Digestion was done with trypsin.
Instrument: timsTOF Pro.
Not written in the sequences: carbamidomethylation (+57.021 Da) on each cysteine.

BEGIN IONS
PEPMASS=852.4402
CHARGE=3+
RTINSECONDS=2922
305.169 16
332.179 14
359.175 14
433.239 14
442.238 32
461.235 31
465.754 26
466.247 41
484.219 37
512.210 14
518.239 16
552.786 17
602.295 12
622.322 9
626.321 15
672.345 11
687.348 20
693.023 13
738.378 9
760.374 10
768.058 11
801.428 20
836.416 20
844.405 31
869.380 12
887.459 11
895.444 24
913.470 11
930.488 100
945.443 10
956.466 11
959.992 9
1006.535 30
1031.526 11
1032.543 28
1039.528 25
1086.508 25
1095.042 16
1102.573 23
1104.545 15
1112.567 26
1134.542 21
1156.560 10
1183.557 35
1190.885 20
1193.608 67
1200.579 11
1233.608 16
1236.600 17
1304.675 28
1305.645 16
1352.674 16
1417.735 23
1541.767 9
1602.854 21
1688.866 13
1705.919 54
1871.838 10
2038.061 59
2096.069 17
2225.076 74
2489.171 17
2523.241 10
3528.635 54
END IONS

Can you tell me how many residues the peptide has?
Length: 24 residues.

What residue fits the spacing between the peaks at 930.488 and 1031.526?
That is a gap of 101.038, so it matches threonine (T) (residue mass 101.048).

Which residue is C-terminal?
Lysine (K)

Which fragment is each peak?
y4+ at 442.238 | y8+ at 930.488 | y8++ at 465.754 | y9+ at 1031.526 | y10+ at 1102.573 | y12+ at 1304.675 | y15++ at 801.428 | y16+ at 1688.866 | y17++ at 895.444 | y19+ at 2038.061 | y21++ at 1112.567 | b4+ at 461.235 | b13+ at 1352.674 | y8-NH3+ at 913.470 | y16-NH3++ at 836.416 | y18-H2O++ at 959.992 | y20-NH3++ at 1039.528 | b11-H2O+ at 1134.542 | b12-H2O+ at 1233.608 | b20-H2O+ at 2096.069

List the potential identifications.
FALEGTFTSPTVTTATPFMIHTGK
Confidence in the match: 99%

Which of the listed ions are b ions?
b4 and b13.

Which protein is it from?
Copper-binding protein MbnP-like domain-containing protein (SAMN05444388_102587, A0A1M5JL08), residues 160 to 183.